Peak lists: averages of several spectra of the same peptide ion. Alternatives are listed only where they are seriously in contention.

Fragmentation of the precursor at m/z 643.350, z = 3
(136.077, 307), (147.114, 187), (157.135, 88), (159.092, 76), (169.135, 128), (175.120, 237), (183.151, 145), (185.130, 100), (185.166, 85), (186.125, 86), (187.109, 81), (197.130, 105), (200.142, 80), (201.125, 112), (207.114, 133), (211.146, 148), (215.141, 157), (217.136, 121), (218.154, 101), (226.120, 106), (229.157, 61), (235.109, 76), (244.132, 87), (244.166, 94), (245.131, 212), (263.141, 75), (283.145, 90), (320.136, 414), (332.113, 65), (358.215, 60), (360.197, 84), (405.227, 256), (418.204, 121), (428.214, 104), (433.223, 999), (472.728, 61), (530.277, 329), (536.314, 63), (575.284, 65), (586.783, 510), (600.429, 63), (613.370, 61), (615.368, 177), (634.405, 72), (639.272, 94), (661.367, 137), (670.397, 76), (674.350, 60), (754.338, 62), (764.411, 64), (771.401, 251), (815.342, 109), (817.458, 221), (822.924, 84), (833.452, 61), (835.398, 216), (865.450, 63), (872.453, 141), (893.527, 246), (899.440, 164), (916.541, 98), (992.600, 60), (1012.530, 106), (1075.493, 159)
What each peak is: 175.120 = y1+ +R, 661.367 = y6+, 817.458 = y8+ +GV, 899.440 = b8+, 1012.530 = b9+ +L, 159.092 = Imm-W
Putative IDs:
1. WRIGEAADLVGVSSQAIR [90%]
Mods: none; Chemical formula: C84H138N26O26; Share of listed intensity explained: 10%; Backbone bonds with an ion: 5 of 17; Organism: Escherichia coli; Order not shown by the fragments: W1-D8, G11-V12, S13-I17

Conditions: The sample was prepared from Escherichia coli. Dissociation method: HCD.